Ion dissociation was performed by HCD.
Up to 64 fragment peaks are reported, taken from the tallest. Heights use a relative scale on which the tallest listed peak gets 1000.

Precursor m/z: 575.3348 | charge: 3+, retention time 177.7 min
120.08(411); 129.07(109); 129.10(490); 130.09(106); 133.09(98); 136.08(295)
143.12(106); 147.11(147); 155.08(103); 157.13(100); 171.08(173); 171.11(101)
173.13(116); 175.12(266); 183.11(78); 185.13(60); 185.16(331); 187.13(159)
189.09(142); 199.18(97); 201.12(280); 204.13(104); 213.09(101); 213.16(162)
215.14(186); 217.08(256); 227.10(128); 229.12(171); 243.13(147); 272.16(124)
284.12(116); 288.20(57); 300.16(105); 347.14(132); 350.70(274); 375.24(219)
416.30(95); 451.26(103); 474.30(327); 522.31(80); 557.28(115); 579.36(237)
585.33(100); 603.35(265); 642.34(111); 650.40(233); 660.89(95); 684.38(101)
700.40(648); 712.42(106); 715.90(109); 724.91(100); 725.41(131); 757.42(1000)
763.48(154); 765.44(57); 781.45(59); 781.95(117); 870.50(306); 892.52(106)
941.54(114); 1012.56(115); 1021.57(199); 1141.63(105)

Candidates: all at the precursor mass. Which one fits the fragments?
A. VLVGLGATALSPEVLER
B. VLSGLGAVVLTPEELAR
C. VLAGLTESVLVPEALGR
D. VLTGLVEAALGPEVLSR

VLTGLVEAALGPEVLSR, listed as D. Matched b and y ions stand at 2 for A, 2 for B, 5 for C and 12 for D.

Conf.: near certain, 99%
Labelled peaks:
175.12,y1
185.16,a2
213.16,b2
272.16,internal LTG
284.12,internal GPE
300.16,internal VEA
350.70,y6^2+
375.24,y3
474.30,y4
585.33,y5-18
603.35,y5
700.40,y6
712.42,b7
757.42,y7
765.44,b8-18
870.50,y8
941.54,y9
1141.63,y11
Another precursor seems to contribute: TDLEM[+15.9949]QIEGLKEELAYLRK (4+), giving y1 147.11, b2 217.08, y3 416.30, y4 579.36, y5 650.40, y6 763.48, y7 892.52, y8 1021.57